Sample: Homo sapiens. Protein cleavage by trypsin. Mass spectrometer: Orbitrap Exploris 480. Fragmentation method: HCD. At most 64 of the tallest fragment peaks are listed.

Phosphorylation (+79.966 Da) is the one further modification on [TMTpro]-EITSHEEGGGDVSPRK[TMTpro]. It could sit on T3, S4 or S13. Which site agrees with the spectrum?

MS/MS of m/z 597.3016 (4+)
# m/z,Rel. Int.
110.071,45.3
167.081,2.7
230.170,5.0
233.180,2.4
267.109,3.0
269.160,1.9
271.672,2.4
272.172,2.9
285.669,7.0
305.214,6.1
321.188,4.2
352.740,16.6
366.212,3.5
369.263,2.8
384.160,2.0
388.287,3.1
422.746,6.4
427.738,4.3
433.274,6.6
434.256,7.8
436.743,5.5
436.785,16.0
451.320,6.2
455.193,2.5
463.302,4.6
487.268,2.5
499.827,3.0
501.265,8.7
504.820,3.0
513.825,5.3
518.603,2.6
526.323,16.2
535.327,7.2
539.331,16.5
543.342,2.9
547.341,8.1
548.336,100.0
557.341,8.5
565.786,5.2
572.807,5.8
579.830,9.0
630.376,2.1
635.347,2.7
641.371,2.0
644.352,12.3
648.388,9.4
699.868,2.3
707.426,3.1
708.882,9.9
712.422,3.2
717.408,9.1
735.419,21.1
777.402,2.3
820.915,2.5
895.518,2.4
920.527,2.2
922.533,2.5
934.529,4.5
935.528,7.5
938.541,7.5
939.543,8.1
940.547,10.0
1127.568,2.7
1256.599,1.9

What is seen for b5 2+ at 436.743, b6 2+ at 501.265 and b4 at 735.419 fits S13 and does not fit S4. b6 2+ at 501.265, b3 at 648.388 and b4 at 735.419: consistent with S13, not with T3. The modified residue is S13: [TMTpro]-EITSHEEGGGDVS[Phospho]PRK[TMTpro].

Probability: 0.99
Assignments: y1 = 451.320; y3 2+ = 352.740; b1 = 434.256; b2 = 547.341; b3 = 648.388; b4 = 735.419; b5 2+ = 436.743; b6 2+ = 501.265; b7 2+ = 565.786; y5-H3PO4 2+ = 436.785; y9-H3PO4 2+ = 579.830; y10-H3PO4 2+ = 644.352; y12-H3PO4 2+ = 777.402; y13-H3PO4 2+ = 820.915; b3-H2O = 630.376; b4-H2O = 717.408; b5-H2O 2+ = 427.738; a4 = 707.426; parent-H3PO4 4+ = 572.807; internal-HE = 267.109; imm(H) = 110.071; whole tag = 305.214